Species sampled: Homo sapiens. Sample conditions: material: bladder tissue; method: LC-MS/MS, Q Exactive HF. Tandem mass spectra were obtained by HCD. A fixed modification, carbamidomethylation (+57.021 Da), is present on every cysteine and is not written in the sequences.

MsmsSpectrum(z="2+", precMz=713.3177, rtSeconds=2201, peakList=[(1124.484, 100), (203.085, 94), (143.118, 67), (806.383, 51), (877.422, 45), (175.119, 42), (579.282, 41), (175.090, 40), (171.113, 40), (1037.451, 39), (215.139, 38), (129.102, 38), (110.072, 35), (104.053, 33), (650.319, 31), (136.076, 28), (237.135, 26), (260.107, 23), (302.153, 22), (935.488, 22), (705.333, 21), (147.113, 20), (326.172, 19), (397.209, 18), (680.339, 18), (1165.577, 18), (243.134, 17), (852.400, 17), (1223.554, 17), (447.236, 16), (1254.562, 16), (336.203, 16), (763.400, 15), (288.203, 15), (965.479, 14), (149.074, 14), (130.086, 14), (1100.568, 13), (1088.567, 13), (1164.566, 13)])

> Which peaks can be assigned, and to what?
175.12,y1 +R
288.20,y2 +I
705.33,y5 +CQE
806.38,y6 +T
877.42,y7 +A
1037.45,y8 +C
1124.48,y9 +S
1223.55,y10 +V
203.09,b2 +MA
302.15,b3 +V
175.09,a2
143.12,internal-AV-CO
171.11,internal-AV
215.14,internal-EI-CO
243.13,internal-EI
104.05,imm M

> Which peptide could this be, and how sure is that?
* MAVSCATCQEIR 99%